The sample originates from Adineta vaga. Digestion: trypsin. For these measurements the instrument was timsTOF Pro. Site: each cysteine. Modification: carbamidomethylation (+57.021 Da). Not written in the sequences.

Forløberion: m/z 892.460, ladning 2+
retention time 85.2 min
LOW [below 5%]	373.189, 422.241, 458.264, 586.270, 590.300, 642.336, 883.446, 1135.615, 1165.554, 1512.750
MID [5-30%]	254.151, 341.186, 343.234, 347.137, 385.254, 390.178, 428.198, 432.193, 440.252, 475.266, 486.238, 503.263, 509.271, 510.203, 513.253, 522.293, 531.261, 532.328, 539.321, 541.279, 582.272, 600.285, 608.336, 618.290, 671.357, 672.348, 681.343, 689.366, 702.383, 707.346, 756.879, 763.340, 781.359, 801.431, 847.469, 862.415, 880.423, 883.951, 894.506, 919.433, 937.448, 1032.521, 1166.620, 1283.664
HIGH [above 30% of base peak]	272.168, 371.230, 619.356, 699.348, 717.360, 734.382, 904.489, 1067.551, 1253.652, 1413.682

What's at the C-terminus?
It is arginine (R).

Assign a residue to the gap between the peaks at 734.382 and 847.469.
The gap comes to 113.087. The residue that fits is leucine or isoleucine (L/I), residue mass 113.084.

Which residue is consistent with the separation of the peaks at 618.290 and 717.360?
Between the peaks lies a gap of 99.070, matching valine (V), for which the residue mass is 99.068.

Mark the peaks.
y2+ +PR	272.17
y3+ +L	385.25
y4+ +F	532.33
y5+ +S	619.36
y6+ +D	734.38
y7+ +L	847.47
y8+ +G	904.49
y9+ +Y	1067.55
y10+ +V	1166.62
y11+ +S	1253.65
y12+ +C	1413.68
y12++	707.35
y13++ +V	756.88
b4+	371.23
b5+ +C	531.26
b6+ +S	618.29
b7+ +V	717.36
b8+ +Y	880.42
b9+ +G	937.45
b11+ +LD	1165.55
b14+ +SFL	1512.75
b3-H2O+	254.15
b5-H2O+	513.25
b6-H2O+	600.29
b7-H2O+	699.35
b8-H2O+	862.42
b9-H2O+	919.43
b10-H2O+	1032.52
a4+	343.23
a5+	503.26
a6+	590.30
a7+	689.37
parent-H2O++	883.45
internal VCS	347.14
internal LVC	373.19
internal CSVY	510.20

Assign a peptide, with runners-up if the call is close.
GTLVCSVYGLDSFLPR - confident

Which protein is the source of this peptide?
beta-mannosidase (EDS130_LOCUS5682, A0A814ADA9, Adineta ricciae), residues 725 to 740; number of other genes with the same peptide: 1.

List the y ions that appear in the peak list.
y2, y3, y4, y5, y6, y7, y8, y9, y10, y11, y12 and y13.

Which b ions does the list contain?
b4, b5, b6, b7, b8, b9, b11 and b14.